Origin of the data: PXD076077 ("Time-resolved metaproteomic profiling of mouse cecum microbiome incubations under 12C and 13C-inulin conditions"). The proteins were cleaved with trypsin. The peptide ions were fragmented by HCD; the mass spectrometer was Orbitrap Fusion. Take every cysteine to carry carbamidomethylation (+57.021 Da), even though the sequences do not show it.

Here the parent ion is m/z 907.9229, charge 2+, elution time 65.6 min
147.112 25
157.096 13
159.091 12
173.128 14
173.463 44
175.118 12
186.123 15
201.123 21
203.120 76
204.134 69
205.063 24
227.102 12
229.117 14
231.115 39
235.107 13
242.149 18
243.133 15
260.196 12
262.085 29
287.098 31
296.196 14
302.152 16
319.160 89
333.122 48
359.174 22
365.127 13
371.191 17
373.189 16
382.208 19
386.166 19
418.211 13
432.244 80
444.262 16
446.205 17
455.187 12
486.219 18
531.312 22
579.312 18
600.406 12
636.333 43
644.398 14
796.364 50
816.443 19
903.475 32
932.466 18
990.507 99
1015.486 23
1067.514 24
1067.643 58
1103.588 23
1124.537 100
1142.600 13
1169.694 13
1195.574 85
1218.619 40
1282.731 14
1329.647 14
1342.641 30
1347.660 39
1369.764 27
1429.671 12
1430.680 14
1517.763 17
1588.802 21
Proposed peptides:
1. VGGGDSFGAGLIYSCLQN - 55%
Fragment annotation:
ion	m/z
b2	157.096
a3	186.123
b5	386.166
b6-H2O	455.187
y9	1067.514
y11	1195.574
y12	1342.641
y13	1429.671
y13 isotope	1430.680